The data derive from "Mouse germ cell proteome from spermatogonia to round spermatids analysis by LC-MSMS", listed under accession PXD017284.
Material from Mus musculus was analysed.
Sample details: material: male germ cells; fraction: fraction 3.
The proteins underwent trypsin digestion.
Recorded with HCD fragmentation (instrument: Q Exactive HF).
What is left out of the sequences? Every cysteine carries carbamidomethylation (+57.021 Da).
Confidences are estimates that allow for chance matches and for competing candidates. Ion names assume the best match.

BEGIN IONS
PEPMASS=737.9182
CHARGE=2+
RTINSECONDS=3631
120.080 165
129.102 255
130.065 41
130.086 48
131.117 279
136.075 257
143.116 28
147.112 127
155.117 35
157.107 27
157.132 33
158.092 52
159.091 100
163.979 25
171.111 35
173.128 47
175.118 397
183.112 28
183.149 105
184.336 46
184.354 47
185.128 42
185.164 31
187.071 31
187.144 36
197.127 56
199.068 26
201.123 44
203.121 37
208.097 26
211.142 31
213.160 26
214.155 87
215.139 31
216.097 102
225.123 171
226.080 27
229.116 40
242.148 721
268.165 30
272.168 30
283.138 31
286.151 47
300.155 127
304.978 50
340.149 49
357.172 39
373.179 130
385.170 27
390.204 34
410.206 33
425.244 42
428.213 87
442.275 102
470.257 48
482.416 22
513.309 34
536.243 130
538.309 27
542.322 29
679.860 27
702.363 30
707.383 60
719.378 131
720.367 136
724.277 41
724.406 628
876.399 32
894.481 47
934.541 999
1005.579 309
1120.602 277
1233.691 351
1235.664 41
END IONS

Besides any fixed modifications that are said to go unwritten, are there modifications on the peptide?
No.

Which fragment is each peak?
  175.118 y1 +R
  442.275 y4 +PVA
  513.309 y5 +A
  724.406 y7 +PN
  934.541 y9 +PI
  1005.579 y10 +A
  1120.602 y11 +D
  1233.691 y12 +L
  242.148 b2 +LQ
  470.257 b4 +LD
  157.107 y1-H2O
  158.092 y1-NH3
  425.244 y4-NH3
  707.383 y7-NH3
  225.123 b2-NH3
  214.155 a2
  143.116 internal VA-CO
  171.111 internal VA
  183.149 internal PI-CO
  187.071 internal DA
  197.127 internal PV
  201.123 internal LD-CO
  211.142 internal PI
  229.116 internal LD
  268.165 internal APV
  283.138 internal PNA
  300.155 internal LDA
  357.172 internal QLD
  428.213 internal QLDA

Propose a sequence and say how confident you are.
1. LQLDAPIPNAPVAR	99%

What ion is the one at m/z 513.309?
mz=513.309; ion=y5; description=the last 5 residues (APVAR), charge 1+

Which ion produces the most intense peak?
It is y9 at m/z 934.541: the last 9 residues (PIPNAPVAR), charge 1+.